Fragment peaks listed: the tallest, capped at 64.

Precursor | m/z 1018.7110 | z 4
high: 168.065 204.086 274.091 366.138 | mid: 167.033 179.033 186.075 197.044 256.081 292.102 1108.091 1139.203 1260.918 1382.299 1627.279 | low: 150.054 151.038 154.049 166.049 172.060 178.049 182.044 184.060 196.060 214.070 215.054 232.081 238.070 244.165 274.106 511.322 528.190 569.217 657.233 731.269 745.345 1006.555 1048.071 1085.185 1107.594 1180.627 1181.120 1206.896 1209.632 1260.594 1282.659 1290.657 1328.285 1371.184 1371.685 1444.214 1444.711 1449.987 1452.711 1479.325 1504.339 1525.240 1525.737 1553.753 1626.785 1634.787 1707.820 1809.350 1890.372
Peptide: none found

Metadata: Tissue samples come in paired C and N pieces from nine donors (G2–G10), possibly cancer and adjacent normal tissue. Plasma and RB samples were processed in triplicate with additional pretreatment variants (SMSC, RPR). Proteins were proteolysed with trypsin. Fragmentation was done with HCD.